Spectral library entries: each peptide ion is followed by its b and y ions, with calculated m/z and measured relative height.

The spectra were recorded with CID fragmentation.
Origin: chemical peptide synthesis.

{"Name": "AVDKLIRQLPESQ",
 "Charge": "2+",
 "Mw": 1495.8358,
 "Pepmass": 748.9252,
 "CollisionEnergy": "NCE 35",
 "ions": [[1350.774, 1, "b12"], [1263.742, 4, "b11"], [1083.616, 9, "y9"], [1037.647, 100, "b9"], [970.532, 13, "y8"], [924.562, 7, "b8"], [857.448, 15, "y7"], [796.504, 6, "b7"], [713.407, 1, "y12 2+"], [701.346, 1, "y6"], [675.891, 18, "b12 2+"], [663.872, 8, "y11 2+"], [640.403, 7, "b6"], [632.375, 11, "b11 2+"], [606.359, 11, "y10 2+"], [573.288, 5, "y5"], [567.853, 2, "b10 2+"], [527.319, 6, "b5"], [519.327, 2, "b9 2+"], [460.204, 49, "y4"], [414.235, 2, "b4"], [234.108, 3, "y2"]]}

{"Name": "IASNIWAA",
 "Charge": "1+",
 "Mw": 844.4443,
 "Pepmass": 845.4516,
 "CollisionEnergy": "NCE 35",
 "ions": [[756.404, 100, "b7"], [732.367, 5, "y7"], [685.367, 80, "b6"], [661.330, 6, "y6"], [574.298, 1, "y5"], [499.287, 49, "b5"], [460.255, 3, "y4"], [386.203, 17, "b4"], [347.171, 3, "y3"], [272.160, 1, "b3"]]}

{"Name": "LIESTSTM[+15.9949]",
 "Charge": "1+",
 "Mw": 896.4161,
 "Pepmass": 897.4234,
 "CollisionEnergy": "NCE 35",
 "ions": [[784.339, 5, "y7"], [732.377, 57, "b7"], [671.255, 100, "y6"], [631.330, 48, "b6"], [544.298, 72, "b5"], [542.213, 93, "y5"], [455.181, 50, "y4"], [443.250, 25, "b4"], [356.218, 17, "b3"], [354.133, 28, "y3"], [267.101, 20, "y2"]]}

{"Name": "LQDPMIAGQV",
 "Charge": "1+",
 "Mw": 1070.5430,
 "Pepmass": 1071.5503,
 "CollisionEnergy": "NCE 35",
 "ions": [[958.466, 1, "y9"], [954.471, 100, "b9"], [830.408, 25, "y8"], [826.413, 26, "b8"], [769.391, 66, "b7"], [715.381, 50, "y7"], [698.354, 68, "b6"], [585.270, 11, "b5"], [487.287, 6, "y5"], [454.230, 1, "b4"], [357.177, 2, "b3"]]}

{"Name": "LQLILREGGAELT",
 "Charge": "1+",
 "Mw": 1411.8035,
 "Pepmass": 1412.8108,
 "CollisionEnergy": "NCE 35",
 "ions": [[1299.727, 2, "y12"], [1293.753, 36, "b12"], [1180.668, 100, "b11"], [1171.668, 7, "y11"], [1058.584, 3, "y10"], [1051.626, 10, "b10"], [980.589, 4, "b9"], [945.500, 3, "y9"], [923.567, 3, "b8"], [866.546, 10, "b7"], [832.416, 4, "y8"], [737.503, 11, "b6"], [581.402, 2, "b5"], [468.318, 3, "b4"]]}

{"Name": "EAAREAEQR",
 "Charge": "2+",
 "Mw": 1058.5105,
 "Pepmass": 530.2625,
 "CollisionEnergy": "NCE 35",
 "ions": [[885.406, 17, "b8"], [788.401, 4, "y6"], [757.348, 100, "b7"], [632.300, 12, "y5"], [628.305, 21, "b6"], [557.268, 18, "b5"], [503.257, 40, "y4"], [465.741, 62, "y8 2+"], [443.207, 3, "b8 2+"], [432.220, 19, "y3"], [430.223, 7, "y7 2+"], [428.225, 8, "b4"], [394.704, 4, "y6 2+"], [303.178, 90, "y2"], [272.124, 4, "b3"], [252.132, 2, "y4 2+"], [201.087, 2, "b2"], [175.119, 13, "y1"]]}

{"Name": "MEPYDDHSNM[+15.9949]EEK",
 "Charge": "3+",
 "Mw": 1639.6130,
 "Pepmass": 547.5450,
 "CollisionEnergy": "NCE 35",
 "ions": [[755.294, 4, "y12 2+"], [690.772, 100, "y11 2+"], [503.201, 3, "y8 2+"], [261.090, 10, "b2"]]}

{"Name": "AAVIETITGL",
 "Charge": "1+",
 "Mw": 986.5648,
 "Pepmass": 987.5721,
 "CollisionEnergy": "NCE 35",
 "ions": [[916.535, 6, "y9"], [856.477, 70, "b9"], [845.498, 6, "y8"], [799.456, 100, "b8"], [746.429, 13, "y7"], [698.408, 100, "b7"], [633.345, 11, "y6"], [585.324, 43, "b6"], [504.303, 11, "y5"], [484.277, 11, "b5"], [355.234, 9, "b4"]]}

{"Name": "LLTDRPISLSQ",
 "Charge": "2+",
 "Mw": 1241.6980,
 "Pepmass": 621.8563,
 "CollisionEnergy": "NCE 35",
 "ions": [[1096.636, 65, "b10"], [1016.537, 57, "y9"], [1009.604, 100, "b9"], [915.489, 9, "y8"], [896.520, 25, "b8"], [809.488, 63, "b7"], [800.462, 8, "y7"], [644.361, 22, "y6"], [599.351, 29, "b5"], [565.314, 3, "y10 2+"], [548.822, 14, "b10 2+"], [547.309, 4, "y5"], [508.772, 15, "y9 2+"], [505.306, 9, "b9 2+"], [443.250, 4, "b4"], [434.225, 27, "y4"], [347.193, 9, "y3"], [328.223, 3, "b3"], [234.108, 40, "y2"], [227.175, 10, "b2"]]}

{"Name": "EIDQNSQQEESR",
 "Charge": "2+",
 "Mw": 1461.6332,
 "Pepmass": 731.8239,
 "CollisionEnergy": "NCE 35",
 "ions": [[1288.529, 5, "b11"], [1220.514, 28, "y10"], [1201.497, 16, "b10"], [1105.487, 14, "y9"], [1072.454, 14, "b9"], [977.428, 71, "y8"], [943.412, 14, "b8"], [863.385, 92, "y7"], [815.353, 11, "b7"], [776.353, 53, "y6"], [687.294, 8, "b6"], [667.303, 3, "y11 2+"], [648.295, 83, "y5"], [610.761, 100, "y10 2+"], [600.262, 14, "b5"], [553.247, 20, "y9 2+"], [520.236, 70, "y4"], [486.219, 5, "b4"], [391.194, 43, "y3"], [358.161, 9, "b3"], [262.151, 42, "y2"], [243.134, 5, "b2"]]}